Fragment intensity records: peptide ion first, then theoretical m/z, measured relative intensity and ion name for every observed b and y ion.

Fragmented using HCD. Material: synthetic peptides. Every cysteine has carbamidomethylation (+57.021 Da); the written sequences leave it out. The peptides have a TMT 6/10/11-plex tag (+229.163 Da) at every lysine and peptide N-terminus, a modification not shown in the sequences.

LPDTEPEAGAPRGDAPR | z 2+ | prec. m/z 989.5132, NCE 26
175.12 17% y1; 272.17 11% y2; 343.21 100% y3; 343.25 73% b1; 440.31 2% b2;
458.24 2% y4; 484.26 5% y10^2; 515.26 8% y5; 555.33 53% b3; 597.30 21% y12^2;
656.38 6% b4; 661.83 2% y13^2; 712.35 71% y14^2; 732.39 3% b12^2; 768.41 5% y7;
785.42 37% b5; 818.39 52% y16^2; 839.45 2% y8; 853.93 4% b15^2; 896.47 4% y9;
902.46 7% b16^2; 967.51 26% y10; 1011.52 14% b7; 1139.58 3% b9; 1193.60 33% y12;
1210.62 9% b10; 1322.64 3% y13; 1423.69 25% y14; 1463.77 3% b12; 1520.79 2% b13;
1538.72 4% y15; 1635.82 65% b14; 1706.85 2% b15; 1803.91 4% b16

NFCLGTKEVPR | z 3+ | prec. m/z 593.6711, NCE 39
175.12 83% y1; 272.17 69% y2; 344.21 100% b1; 371.24 53% y3; 429.27 4% y5^2;
479.80 5% y6^2; 491.28 58% b2; 500.28 15% y4; 508.31 38% y7^2; 564.85 11% y8^2;
640.37 28% b7^2; 644.87 7% y9^2; 651.31 85% b3; 704.89 50% b8^2; 718.40 15% y10^2;
754.42 7% b9^2; 764.40 27% b4; 821.42 29% b5; 857.54 12% y5; 922.47 17% b6;
958.59 4% y6; 1015.61 23% y7; 1128.69 13% y8; 1288.72 14% y9; 1435.79 5% y10

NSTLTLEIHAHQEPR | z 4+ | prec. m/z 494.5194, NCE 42
175.12 26% y1; 272.17 100% y2; 333.67 7% y5^2; 344.21 39% b1; 369.19 3% y6^2;
401.21 5% y3; 431.25 51% b2; 437.72 28% y7^2; 494.26 8% y8^2; 529.27 22% y4;
532.29 78% b3; 558.78 4% y9^2; 615.32 4% y10^2; 645.38 20% b4; 665.85 3% y11^2;
666.33 47% y5; 737.37 53% y6; 746.42 6% b5; 874.43 21% y7; 987.51 5% y8;
1116.55 2% y9

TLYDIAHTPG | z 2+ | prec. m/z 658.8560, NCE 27
173.09 11% y2; 274.14 9% y3; 411.20 2% y4; 522.29 37% b7^2; 572.81 100% b8^2;
595.32 1% y6; 621.34 1% b9^2; 722.39 9% b4; 835.48 5% b5; 906.51 20% b6;
1043.57 4% b7; 1144.62 3% b8

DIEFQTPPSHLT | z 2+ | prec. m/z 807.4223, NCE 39
233.15 2% y2; 345.20 50% b1; 370.21 8% y3; 458.28 29% b2; 554.29 4% y5;
587.32 100% b3; 651.35 21% y6; 691.35 1% b10^2; 734.39 51% b4; 862.45 56% b5;
963.50 31% b6; 1244.64 2% b9

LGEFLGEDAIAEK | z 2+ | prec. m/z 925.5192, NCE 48
343.25 43% b1; 376.28 46% y1; 400.28 39% b2; 505.32 18% y2; 529.32 100% b3;
576.36 22% y3; 676.39 39% b4; 689.44 5% y4; 760.48 9% y5; 789.47 13% b5;
846.49 8% b6; 875.50 3% y6; 975.53 6% b7; 1061.57 2% y8; 1090.56 28% b8;
1161.60 5% b9; 1274.68 1% b10

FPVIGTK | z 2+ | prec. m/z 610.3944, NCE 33
376.28 7% y1; 377.24 100% b1; 422.28 8% y6^2; 474.29 3% b2; 477.32 5% y2;
534.34 29% y3; 573.36 9% b3; 647.43 18% y4; 686.44 11% b4; 743.47 2% b5;
746.50 5% y5; 843.55 95% y6